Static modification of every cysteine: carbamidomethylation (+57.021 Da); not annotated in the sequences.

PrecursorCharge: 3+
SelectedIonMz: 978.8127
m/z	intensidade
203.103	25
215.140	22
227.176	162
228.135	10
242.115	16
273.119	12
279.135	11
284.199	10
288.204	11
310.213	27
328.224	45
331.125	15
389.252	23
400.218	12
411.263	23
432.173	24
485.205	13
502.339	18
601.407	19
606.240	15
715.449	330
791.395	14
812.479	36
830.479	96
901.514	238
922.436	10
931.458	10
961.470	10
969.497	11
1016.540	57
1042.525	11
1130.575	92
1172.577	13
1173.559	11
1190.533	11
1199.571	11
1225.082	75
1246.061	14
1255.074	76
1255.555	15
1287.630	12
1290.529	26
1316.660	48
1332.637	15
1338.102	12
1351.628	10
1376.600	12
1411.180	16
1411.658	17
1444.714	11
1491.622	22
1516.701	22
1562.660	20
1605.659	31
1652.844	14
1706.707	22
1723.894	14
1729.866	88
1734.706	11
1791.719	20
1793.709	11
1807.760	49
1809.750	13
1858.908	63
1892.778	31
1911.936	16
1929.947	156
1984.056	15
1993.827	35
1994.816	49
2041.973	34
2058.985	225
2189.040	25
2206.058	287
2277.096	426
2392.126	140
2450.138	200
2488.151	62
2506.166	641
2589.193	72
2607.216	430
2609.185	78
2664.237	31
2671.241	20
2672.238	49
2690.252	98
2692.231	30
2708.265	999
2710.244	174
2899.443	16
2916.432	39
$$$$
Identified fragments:
- 203.103: int. TT
- 215.140: int. IT
- 227.176: b2
- 288.204: y2
- 310.213: b3-H2O
- 328.224: b3
- 331.125: int. TGGD
- 389.252: y3
- 411.263: b4-H2O
- 502.339: y4
- 601.407: y5
- 715.449: y6
- 830.479: y7
- 901.514: y8
- 1016.540: y9
- 1130.575: y10
- 1225.082: y21++
- 1316.660: y11
- 1411.180: y25++
- 1444.714: y12
- 1729.866: y14
- 1858.908: y15
- 1911.936: y16-H2O
- 1929.947: y16
- 2041.973: y17-NH3
- 2058.985: y17
- 2189.040: y18-NH3
- 2206.058: y18
- 2277.096: y19
- 2392.126: y20
- 2488.151: y22-H2O
- 2506.166: y22
- 2589.193: y23-H2O
- 2607.216: y23
- 2690.252: y24-H2O
- 2708.265: y24
Match: LITTGGDAFEAEREQWNDAN[Deamidated]NVLTIR
Posterior probability: 50%
Other contenders: LITTGGDAFEAEREQWNDAN[Deamidated]NVLTLR (50%)
I/L variants: identical fragment masses.
Neutral mass: 2933.416 Da

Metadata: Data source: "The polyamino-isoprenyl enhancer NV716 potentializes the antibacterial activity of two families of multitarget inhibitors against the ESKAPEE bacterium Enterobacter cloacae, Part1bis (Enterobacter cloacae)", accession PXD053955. The specimen is from Enterobacter cloacae. Conditions of this sample: strain: ATCC 23355; material: cell lysate; extract: streptavidin enrichment of click-labelled proteins. Peptides were generated by digestion with trypsin. Spectrometer: Q Exactive Plus. Multiply charged fragments may be listed at their singly charged m/z, since the data were charge-deconvoluted.